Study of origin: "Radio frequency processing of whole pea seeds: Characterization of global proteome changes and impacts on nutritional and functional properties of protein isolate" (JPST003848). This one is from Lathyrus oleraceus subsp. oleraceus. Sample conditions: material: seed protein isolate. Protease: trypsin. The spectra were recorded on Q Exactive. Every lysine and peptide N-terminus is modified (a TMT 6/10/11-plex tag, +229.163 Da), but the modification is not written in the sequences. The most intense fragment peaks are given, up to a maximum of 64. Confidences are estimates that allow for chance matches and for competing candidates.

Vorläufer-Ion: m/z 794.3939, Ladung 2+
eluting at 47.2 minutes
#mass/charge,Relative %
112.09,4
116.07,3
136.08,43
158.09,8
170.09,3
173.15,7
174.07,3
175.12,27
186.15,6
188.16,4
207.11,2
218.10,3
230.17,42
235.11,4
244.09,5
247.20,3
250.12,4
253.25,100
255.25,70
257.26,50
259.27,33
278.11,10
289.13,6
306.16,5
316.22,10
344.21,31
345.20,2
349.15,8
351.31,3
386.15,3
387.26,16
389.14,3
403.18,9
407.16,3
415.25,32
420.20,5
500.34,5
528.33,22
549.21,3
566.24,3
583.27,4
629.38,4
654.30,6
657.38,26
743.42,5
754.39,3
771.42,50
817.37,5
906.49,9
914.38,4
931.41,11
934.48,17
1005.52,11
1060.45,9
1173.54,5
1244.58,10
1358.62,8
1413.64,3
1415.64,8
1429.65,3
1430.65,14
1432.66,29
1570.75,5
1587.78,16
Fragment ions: 175.12 y1; 306.16 y2; 420.20 y3; 583.27 y4; 654.30 y5; 817.37 y6; 931.41 y7; 1060.45 y8; 1173.54 y9; 1244.58 y10; 344.21 b1; 415.25 b2; 528.33 b3; 657.38 b4; 771.42 b5; 934.48 b6; 1005.52 b7; 158.09 y1-NH3; 289.13 y2-NH3; 403.18 y3-NH3; 566.24 y4-NH3; 914.38 y7-NH3; 754.39 b5-NH3; 316.22 a1; 387.26 a2; 500.34 a3; 629.38 a4; 743.42 a5; 906.49 a6; 1587.78 precursor; 207.11 int(YA-CO); 235.11 int(YA); 244.09 int(EN); 250.12 int(NY-CO); 278.11 int(NY); 349.15 int(NYA); 389.14 int(ENY-H2O); 407.16 int(ENY); 112.09 Imm-R-NH3; 136.08 Imm-Y; 230.17 tag ion
Proposed sequence: NALENYAYNMR
Estimated probability: 99%
Runners-up: none close
Modified residues: only the fixed ones
Elemental formula: C66[13C]4H107N18[15N]O21S
Mass error: +1.2 ppm
Share of listed intensity explained: 58%
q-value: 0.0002
Measured neutral mass: 1586.773 Da